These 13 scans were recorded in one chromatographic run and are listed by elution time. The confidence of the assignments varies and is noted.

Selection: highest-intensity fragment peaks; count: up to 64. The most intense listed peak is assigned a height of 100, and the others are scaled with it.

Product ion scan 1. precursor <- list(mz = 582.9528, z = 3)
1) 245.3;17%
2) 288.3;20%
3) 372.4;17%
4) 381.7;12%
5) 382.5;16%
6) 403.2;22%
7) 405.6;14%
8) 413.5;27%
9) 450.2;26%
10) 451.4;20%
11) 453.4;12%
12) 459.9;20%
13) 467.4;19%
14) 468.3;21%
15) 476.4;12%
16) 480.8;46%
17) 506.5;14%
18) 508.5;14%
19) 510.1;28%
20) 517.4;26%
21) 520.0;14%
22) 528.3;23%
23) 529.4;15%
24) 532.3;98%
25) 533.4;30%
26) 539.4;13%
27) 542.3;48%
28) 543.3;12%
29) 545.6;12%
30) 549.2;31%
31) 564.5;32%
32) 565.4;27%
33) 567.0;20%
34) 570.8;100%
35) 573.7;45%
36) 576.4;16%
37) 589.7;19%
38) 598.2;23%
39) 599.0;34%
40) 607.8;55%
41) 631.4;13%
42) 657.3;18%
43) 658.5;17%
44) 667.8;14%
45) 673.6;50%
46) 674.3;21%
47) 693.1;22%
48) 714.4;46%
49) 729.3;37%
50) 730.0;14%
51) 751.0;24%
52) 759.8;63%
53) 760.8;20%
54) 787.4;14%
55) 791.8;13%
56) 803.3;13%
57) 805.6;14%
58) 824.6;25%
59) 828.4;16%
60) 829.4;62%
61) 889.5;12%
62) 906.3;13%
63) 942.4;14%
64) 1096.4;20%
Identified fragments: 413.5 y(3) | 459.9 b(8)²⁺ | 480.8 y(8)²⁺ | 517.4 b(9)²⁺ | 542.3 y(4) | 543.3 y(4) iso1 | 545.6 y(9)²⁺ or b(10)²⁺ | 657.3 y(5) | 667.8 b(12)²⁺ | 693.1 y(12)²⁺ | 714.4 y(6) | 759.8 y(13)²⁺ | 787.4 b(7) | 824.6 y(14)²⁺ | 829.4 y(7)
Suggested sequence: VEK(+6.02)PVVEMDGDEMTR(+6.02), 0.99
Molecular formula: C59[13C]12H119N19O27S2
Precursor mass error: -0.1 ppm
Explained intensity: 28%
Protein: Isocitrate dehydrogenase [NADP], mitochondrial (Idh2, P54071)
Location: 46-60

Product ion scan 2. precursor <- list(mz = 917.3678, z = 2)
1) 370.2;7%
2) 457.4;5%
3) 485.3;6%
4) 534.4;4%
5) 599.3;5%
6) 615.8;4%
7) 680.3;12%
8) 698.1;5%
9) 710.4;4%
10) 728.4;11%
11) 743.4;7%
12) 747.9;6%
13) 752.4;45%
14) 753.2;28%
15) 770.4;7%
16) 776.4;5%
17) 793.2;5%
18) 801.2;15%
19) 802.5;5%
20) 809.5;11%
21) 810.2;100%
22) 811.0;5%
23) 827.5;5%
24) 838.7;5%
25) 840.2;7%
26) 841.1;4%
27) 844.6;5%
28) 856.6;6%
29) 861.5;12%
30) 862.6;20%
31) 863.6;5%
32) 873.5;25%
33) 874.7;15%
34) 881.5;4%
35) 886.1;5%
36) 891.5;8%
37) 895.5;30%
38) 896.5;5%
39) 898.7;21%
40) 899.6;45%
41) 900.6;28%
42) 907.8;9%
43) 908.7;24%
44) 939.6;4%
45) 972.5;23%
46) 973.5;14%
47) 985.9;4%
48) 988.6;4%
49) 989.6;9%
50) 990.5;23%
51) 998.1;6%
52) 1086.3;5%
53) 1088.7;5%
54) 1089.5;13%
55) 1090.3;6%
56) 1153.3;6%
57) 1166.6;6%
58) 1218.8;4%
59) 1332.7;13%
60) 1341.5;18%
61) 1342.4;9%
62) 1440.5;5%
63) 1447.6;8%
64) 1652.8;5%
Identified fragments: 457.4 y(4) | 599.3 b(5)-NH3 | 728.4 b(6)-NH3 | 827.5 b(7)-NH3 | 862.6 y(7) | 863.6 y(7) iso1 | 908.7 p-H2O²⁺ | 972.5 b(8) | 973.5 b(8) iso1 | 990.5 y(8) | 1089.5 y(9) | 1090.3 y(9) iso1 | 1332.7 y(11)
Suggested sequence: WAEDNEVQNC(+57.02)MSC(+57.02)GK(+6.02), 0.99
Molecular formula: C66[13C]6H110N22O28S3
Precursor mass error: -0.7 ppm
Explained intensity: 21%
Protein: Early endosome antigen 1 (Eea1, Q8BL66)
Location: 1349-1363

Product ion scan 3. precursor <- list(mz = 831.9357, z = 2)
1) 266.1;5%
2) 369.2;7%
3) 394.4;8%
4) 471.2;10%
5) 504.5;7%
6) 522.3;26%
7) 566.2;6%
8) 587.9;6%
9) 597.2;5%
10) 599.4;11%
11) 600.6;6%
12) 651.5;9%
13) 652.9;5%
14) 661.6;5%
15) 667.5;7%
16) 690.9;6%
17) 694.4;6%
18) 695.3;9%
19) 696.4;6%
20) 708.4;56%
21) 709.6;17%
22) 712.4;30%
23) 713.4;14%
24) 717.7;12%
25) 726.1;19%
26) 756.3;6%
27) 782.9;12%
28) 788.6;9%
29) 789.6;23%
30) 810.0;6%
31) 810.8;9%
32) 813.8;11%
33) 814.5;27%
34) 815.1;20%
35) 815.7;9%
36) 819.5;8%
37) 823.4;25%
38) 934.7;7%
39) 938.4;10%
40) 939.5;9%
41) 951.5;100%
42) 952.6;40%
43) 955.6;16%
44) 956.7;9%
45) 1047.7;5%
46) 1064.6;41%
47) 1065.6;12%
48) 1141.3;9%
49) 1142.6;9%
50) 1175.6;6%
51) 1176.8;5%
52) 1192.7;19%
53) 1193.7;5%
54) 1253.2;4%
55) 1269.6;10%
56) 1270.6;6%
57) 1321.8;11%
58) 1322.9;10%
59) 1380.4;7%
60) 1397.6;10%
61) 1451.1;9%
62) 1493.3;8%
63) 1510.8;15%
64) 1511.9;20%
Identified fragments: 266.1 y(2) | 394.4 y(3) | 471.2 b(4) | 504.5 y(4)-H2O | 522.3 y(4) | 587.9 y(10)-H2O²⁺ | 597.2 y(10)²⁺ | 599.4 b(5) | 651.5 y(5) | 661.6 y(11)²⁺ | 694.4 b(6)-H2O | 695.3 b(6)-NH3 | 708.4 y(6) | 709.6 y(6) iso1 | 712.4 b(6) | 713.4 b(6) iso1 | 726.1 y(12)²⁺ | 819.5 y(7)-H2O | 934.7 y(8)-NH3 | 938.4 b(8)-NH3 | 951.5 y(8) | 952.6 y(8) iso1 | 955.6 b(8) | 956.7 b(8) iso1 | 1047.7 y(9)-NH3 | 1064.6 y(9) | 1065.6 y(9) iso1 | 1175.6 y(10)-NH3 | 1176.8 y(10)-NH3 iso1 | 1192.7 y(10) | 1193.7 y(10) iso1 | 1269.6 b(11) | 1270.6 b(11) iso1 | 1321.8 y(11) | 1322.9 y(11) iso1 | 1397.6 b(12) | 1510.8 b(13)
Suggested sequence: VLEEQINEGEQQLK(+6.02), 0.99
Molecular formula: C64[13C]6H117N19O27
Precursor mass error: +0.1 ppm
Explained intensity: 67%

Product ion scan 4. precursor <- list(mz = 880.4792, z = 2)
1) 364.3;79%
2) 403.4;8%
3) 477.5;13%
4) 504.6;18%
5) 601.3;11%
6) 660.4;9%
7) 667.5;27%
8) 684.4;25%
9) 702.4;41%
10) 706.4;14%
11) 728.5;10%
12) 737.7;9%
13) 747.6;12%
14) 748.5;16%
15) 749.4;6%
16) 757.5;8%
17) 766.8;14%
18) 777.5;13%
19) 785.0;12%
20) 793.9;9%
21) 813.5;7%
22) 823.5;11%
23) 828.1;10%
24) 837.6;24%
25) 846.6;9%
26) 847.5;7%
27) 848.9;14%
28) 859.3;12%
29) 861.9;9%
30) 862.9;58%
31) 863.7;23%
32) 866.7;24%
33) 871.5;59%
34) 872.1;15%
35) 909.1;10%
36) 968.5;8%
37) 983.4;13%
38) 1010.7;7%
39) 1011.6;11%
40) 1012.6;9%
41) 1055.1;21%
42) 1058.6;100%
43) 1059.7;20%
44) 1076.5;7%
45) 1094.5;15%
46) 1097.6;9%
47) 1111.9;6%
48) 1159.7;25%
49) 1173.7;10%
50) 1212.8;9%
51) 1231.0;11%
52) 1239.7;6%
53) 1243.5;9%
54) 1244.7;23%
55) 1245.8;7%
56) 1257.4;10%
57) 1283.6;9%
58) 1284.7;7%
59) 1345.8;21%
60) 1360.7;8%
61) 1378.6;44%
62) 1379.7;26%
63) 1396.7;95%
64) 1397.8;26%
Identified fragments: 364.3 y(4) | 601.3 b(6) | 702.4 b(7) | 706.4 y(7) | 757.5 y(16)-H2O²⁺ | 777.5 y(8) | 871.5 p-H2O²⁺ | 983.4 b(10) | 1058.6 y(11) | 1059.7 y(11) iso1 | 1159.7 y(12) | 1283.6 b(13) | 1284.7 b(13) iso1 | 1396.7 b(14) | 1397.8 b(14) iso1
Suggested sequence: DITAEATPALAQTLPGGK(+6.02), 0.90
Molecular formula: C70[13C]6H128N20O27
Precursor mass error: -1.2 ppm
Explained intensity: 43%
Protein: A-kinase anchor protein 12 (Akap12, Q9WTQ5)
Location: 920-937

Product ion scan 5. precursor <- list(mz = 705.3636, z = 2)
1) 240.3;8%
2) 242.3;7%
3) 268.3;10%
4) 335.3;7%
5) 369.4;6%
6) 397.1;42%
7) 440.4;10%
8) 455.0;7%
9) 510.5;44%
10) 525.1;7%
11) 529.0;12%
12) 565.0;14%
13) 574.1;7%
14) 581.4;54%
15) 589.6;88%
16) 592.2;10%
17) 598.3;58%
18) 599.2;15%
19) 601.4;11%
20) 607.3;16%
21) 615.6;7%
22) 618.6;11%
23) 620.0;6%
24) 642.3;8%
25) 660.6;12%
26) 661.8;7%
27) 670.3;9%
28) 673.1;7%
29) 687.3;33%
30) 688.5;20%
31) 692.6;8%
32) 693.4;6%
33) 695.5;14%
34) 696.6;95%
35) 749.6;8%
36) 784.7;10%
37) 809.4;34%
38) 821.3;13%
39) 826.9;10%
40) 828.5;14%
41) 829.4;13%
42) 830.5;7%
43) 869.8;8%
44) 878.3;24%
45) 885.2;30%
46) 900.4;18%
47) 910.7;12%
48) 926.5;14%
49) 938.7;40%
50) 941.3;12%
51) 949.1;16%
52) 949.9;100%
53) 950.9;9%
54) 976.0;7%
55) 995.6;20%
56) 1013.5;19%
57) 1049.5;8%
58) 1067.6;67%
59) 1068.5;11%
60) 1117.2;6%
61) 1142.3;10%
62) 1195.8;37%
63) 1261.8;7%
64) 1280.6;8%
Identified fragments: 268.3 y(2) | 397.1 y(3) | 510.5 y(4) | 581.4 y(5) | 598.3 y(10)²⁺ | 601.4 b(5) | 809.4 y(7) | 900.4 b(8) | 938.7 y(8) | 995.6 b(9)-H2O | 1013.5 b(9) | 1049.5 y(9)-H2O | 1067.6 y(9) | 1068.5 y(9) iso1 | 1195.8 y(10)
Suggested sequence: TLQEEIDALESR(+6.02), 0.99
Molecular formula: C52[13C]6H98N16O24
Precursor mass error: -1.0 ppm
Explained intensity: 37%
Protein: Prefoldin subunit 4 (Pfdn4, Q3UWL8)
Location: 93-104

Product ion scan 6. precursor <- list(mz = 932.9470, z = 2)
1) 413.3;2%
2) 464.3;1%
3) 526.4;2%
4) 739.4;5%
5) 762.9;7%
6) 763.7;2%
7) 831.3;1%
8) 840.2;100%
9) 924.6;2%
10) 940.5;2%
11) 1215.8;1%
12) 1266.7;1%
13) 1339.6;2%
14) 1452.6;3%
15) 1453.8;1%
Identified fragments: 413.3 y(3) | 526.4 y(4) | 762.9 y(13)²⁺ | 840.2 y(15)²⁺ | 1339.6 b(13) | 1452.6 b(14)
Suggested sequence: GEPGPPDC(+57.02)DGPLFLPYK(+6.02), 0.90
Molecular formula: C79[13C]6H123N19O26S
Precursor mass error: -0.8 ppm
Explained intensity: 88%
Protein: Ribosome-binding protein 1 (Rrbp1, Q99PL5)
Location: 838-854

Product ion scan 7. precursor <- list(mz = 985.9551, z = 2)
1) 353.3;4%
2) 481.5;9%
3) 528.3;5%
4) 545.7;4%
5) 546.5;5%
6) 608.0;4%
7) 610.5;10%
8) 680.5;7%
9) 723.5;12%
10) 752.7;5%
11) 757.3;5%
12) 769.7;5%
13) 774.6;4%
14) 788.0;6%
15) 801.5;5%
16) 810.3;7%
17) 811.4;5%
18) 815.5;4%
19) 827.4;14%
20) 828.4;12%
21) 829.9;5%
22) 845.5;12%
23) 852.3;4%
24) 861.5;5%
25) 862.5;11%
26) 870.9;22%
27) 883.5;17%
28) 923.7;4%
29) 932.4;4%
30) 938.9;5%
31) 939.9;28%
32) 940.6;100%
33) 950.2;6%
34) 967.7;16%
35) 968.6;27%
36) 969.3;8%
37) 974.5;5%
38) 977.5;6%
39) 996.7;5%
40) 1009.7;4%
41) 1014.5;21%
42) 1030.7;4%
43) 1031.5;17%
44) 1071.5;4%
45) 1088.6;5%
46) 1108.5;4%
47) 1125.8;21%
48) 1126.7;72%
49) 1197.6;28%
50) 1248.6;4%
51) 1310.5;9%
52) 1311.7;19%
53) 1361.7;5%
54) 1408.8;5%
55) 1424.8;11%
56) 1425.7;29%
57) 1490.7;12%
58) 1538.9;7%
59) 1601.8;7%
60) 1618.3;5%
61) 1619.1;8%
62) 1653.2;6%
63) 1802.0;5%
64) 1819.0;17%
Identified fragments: 353.3 y(3) | 481.5 y(4) | 528.3 b(5)-H2O | 546.5 b(5) | 610.5 y(5) | 723.5 y(6) | 757.3 b(7)-NH3 | 774.6 b(7) | 827.4 b(8)-H2O or y(14)²⁺ | 845.5 b(8) | 870.9 y(15)²⁺ | 883.5 y(7) | 923.7 y(8)-NH3 | 940.6 y(8) | 1014.5 b(9)-NH3 | 1031.5 b(9) | 1071.5 b(10)-NH3 | 1088.6 b(10) | 1108.5 y(9)-H2O | 1126.7 y(9) | 1197.6 y(10) | 1248.6 b(11) | 1311.7 y(11) | 1361.7 b(12) | 1408.8 y(12)-NH3 | 1425.7 y(12) | 1490.7 b(13) | 1538.9 y(13) | 1601.8 b(14)-NH3 | 1802.0 b(16)-NH3 | 1819.0 b(16)
Suggested sequence: MVSDINNAWGC(+57.02)LEQAEK(+6.02), 0.99
Molecular formula: C76[13C]6H129N23O29S2
Precursor mass error: -0.6 ppm
Explained intensity: 64%
Protein: Alpha-actinin-1 (Actn1, Q7TPR4)
Location: 360-376

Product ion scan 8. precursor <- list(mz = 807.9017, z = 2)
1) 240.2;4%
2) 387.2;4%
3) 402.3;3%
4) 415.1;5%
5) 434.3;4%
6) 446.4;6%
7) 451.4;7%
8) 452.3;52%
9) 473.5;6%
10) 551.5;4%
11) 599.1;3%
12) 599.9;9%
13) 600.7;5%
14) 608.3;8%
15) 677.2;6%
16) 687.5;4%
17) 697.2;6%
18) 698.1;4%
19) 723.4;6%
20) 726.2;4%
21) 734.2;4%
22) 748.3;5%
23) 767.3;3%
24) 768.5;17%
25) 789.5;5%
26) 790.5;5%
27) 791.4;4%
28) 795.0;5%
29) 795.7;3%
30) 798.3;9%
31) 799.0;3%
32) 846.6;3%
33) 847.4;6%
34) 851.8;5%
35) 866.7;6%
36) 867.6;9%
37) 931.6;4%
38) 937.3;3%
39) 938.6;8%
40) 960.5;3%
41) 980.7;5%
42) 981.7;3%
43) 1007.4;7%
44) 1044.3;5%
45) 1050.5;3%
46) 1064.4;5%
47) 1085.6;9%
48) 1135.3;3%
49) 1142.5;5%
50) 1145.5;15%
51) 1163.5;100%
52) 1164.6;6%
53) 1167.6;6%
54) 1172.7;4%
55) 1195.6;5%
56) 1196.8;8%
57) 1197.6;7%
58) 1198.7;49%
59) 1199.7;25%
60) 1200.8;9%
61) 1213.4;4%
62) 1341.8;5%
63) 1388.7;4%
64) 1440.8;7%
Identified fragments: 240.2 y(2) | 452.3 y(4) | 551.5 y(5) | 599.9 y(11)-H2O²⁺ | 608.3 y(6) | 677.2 b(6) | 748.3 b(7) | 768.5 y(7) | 799.0 p-H2O²⁺ | 847.4 b(8) | 867.6 y(8) | 938.6 y(9) | 1007.4 b(9) | 1064.4 b(10) | 1085.6 y(10) | 1145.5 b(11)-H2O | 1163.5 b(11) | 1164.6 b(11) iso1 | 1388.7 y(13)
Suggested sequence: ILDGMFAVC(+57.02)GVPDSK(+6.02), 0.98
Molecular formula: C64[13C]6H113N17O22S2
Precursor mass error: -0.0 ppm
Explained intensity: 50%
Protein: Histidine--tRNA ligase, cytoplasmic (Hars1, Q61035)
Location: 216-230

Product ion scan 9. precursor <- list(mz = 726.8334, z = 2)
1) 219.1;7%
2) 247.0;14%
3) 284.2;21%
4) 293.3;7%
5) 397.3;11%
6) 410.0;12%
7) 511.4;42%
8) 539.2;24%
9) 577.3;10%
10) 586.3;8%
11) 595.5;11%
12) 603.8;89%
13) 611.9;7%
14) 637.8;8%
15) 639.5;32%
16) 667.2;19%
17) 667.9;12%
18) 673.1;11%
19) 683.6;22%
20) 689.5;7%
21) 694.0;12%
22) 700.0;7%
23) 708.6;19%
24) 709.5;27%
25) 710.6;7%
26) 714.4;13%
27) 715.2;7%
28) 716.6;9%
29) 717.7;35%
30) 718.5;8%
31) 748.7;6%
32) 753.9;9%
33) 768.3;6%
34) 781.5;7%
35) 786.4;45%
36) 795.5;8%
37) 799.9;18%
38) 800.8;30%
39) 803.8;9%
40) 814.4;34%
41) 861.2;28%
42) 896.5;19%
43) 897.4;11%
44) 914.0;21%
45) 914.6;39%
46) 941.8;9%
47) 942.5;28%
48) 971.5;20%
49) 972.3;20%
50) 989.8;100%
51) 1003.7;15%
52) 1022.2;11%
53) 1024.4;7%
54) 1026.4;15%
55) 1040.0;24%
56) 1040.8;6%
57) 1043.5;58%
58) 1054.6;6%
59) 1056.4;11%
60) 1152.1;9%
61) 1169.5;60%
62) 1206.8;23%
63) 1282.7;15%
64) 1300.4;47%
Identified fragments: 219.1 a(2) | 247.0 b(2) | 284.2 y(2) | 397.3 y(3) | 410.0 b(3) | 511.4 y(4) | 539.2 b(4) | 603.8 y(9)²⁺ | 639.5 y(5) | 667.2 b(5) | 717.7 p-H2O²⁺ | 768.3 y(6)-H2O | 786.4 y(6) | 814.4 b(6) | 914.6 y(7) | 942.5 b(7) | 1043.5 y(8) | 1056.4 b(8) | 1169.5 b(9) | 1206.8 y(9) | 1300.4 b(10)
Suggested sequence: DMYEQFQNIMK(+6.02), 0.99
Molecular formula: C57[13C]6H95N15O20S2
Precursor mass error: +0.1 ppm
Explained intensity: 51%

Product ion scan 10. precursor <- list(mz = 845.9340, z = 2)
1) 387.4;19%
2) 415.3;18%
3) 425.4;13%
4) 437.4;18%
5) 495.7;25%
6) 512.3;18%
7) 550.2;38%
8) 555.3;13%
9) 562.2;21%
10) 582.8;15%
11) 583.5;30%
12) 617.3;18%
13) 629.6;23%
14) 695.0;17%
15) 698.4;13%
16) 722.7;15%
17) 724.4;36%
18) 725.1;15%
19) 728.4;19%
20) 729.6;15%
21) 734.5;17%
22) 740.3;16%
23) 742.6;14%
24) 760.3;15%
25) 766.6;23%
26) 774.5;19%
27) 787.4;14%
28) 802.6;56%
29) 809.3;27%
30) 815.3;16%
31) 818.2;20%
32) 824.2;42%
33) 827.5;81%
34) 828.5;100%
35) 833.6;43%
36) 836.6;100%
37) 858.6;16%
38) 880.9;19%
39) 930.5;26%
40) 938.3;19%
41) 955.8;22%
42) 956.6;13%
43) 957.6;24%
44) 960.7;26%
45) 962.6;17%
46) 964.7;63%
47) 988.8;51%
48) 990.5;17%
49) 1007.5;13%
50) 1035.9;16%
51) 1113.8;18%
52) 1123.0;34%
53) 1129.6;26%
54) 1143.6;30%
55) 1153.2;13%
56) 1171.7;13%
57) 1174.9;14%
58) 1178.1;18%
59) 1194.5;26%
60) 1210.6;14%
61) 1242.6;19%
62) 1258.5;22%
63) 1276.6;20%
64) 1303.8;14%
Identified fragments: no assignments
Suggested sequence: not identified

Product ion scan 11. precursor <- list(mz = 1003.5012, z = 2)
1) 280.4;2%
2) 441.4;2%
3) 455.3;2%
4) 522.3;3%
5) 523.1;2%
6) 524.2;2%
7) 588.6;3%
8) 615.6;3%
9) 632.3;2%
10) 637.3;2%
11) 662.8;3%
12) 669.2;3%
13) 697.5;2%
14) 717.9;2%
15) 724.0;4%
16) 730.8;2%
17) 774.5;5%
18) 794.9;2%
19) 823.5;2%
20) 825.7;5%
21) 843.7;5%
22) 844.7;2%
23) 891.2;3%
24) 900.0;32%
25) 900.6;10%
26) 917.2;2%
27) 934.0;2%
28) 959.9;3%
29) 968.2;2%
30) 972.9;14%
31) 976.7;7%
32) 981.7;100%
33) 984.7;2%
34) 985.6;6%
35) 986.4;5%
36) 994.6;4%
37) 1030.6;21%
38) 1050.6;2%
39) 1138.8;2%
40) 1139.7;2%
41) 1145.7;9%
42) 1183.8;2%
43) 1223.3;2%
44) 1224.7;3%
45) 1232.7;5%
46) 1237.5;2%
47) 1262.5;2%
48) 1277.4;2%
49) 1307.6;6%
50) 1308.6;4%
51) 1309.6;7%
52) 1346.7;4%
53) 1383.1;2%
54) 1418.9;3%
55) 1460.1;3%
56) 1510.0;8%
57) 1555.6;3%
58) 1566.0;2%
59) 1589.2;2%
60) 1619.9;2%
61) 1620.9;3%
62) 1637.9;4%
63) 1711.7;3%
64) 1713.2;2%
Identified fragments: 441.4 y(3) | 588.6 y(4) | 774.5 b(7) | 976.7 b(9) | 994.6 p-H2O²⁺ | 1030.6 y(8) | 1145.7 y(9) | 1232.7 y(10) | 1346.7 y(11) | 1418.9 b(13) | 1510.0 y(12) | 1620.9 y(13)-NH3 | 1637.9 y(13)
Suggested sequence: VGLVQYNSDPTDEFFLR(+6.02), 0.99
Molecular formula: C85[13C]6H134N22O29
Precursor mass error: -0.5 ppm
Explained intensity: 21%
Protein: Collagen alpha-3(VI) chain (Col6a3, E9PWQ3)
Location: 1675-1691

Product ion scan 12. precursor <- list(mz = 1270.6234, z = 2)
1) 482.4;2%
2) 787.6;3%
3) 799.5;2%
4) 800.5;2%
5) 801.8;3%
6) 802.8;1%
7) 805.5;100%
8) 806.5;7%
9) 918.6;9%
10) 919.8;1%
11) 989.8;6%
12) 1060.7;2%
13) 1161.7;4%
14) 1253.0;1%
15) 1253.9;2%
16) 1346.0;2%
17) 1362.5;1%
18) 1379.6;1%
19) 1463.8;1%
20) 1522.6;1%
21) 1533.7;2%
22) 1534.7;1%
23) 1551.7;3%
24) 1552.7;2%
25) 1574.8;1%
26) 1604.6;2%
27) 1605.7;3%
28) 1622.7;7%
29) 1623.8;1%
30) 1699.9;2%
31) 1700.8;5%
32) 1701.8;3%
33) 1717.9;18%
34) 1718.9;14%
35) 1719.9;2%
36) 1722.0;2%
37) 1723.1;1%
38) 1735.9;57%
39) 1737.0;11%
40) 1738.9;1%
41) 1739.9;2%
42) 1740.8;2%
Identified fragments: 482.4 y(4) | 787.6 y(7)-H2O | 805.5 y(7) | 806.5 y(7) iso1 | 918.6 y(8) | 919.8 y(8) iso1 | 989.8 y(9) | 1060.7 y(10) | 1161.7 y(11) | 1346.0 y(13) | 1533.7 b(14)-H2O | 1551.7 b(14) | 1552.7 b(14) iso1 | 1604.6 b(15)-H2O | 1605.7 b(15)-NH3 | 1622.7 b(15) | 1623.8 b(15) iso1 | 1717.9 b(16)-H2O | 1718.9 b(16)-H2O iso1 | 1722.0 y(16) | 1723.1 y(16) iso1 | 1735.9 b(16) | 1737.0 b(16) iso1
Suggested sequence: VNC(+57.02)SDNEFTQALTAAIPPESLTR(+6.02), 0.90
Molecular formula: C101[13C]6H172N30O39S
Precursor mass error: +0.1 ppm
Explained intensity: 88%
Protein: MICOS complex subunit Mic60 (Immt, Q8CAQ8)
Location: 600-622

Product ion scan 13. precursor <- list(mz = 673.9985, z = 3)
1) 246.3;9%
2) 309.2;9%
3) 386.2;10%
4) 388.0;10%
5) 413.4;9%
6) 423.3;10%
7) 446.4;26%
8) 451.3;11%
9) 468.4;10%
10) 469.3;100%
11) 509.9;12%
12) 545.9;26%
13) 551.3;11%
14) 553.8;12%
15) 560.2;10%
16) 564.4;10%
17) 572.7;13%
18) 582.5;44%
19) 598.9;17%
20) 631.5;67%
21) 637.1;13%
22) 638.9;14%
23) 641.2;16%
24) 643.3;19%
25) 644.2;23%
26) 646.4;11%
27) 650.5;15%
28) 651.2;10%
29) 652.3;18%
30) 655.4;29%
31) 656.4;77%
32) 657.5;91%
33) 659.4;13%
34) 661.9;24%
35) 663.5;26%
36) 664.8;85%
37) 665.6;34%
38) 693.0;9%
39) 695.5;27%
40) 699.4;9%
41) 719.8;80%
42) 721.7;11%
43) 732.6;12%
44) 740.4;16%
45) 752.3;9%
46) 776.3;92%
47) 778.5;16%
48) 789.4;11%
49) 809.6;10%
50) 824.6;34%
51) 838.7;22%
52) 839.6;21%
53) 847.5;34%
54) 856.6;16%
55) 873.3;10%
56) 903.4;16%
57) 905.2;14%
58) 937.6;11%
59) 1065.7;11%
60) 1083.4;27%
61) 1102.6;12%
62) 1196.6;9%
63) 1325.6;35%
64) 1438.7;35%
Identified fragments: 309.2 y(2) | 423.3 b(4)-H2O | 451.3 y(3)-H2O | 469.3 y(3) | 564.4 y(4)-H2O | 582.5 y(4) | 598.9 b(11)²⁺ | 641.2 y(10)²⁺ or b(6) | 663.5 b(12)²⁺ | 695.5 y(5) | 719.8 b(13)²⁺ | 740.4 b(7) | 776.3 b(14)²⁺ | 824.6 y(6) | 847.5 y(15)²⁺ | 856.6 b(15)²⁺ | 937.6 y(7) | 1083.4 b(10) | 1196.6 b(11) | 1325.6 b(12) | 1438.7 b(13)
Suggested sequence: YYGGAEVVDEIELLC(+57.02)QR(+6.02), 0.99
Molecular formula: C82[13C]6H136N22O30S
Precursor mass error: +1.1 ppm
Explained intensity: 42%
Protein: Serine hydroxymethyltransferase, mitochondrial (Shmt2, Q9CZN7)
Location: 105-121

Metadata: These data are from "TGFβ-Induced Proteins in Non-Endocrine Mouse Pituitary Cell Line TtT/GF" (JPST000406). The material is from Mus musculus. Conditions of this sample: strain: TtT/GF; material: cultured cells; silac mix: vehicle (light) and TGFβ (heavy); fraction: fraction 2. The protease here was trypsin. Note that the instrument was LTQ Orbitrap. Fragments were measured at unit resolution, so match them within 0.5 m/z.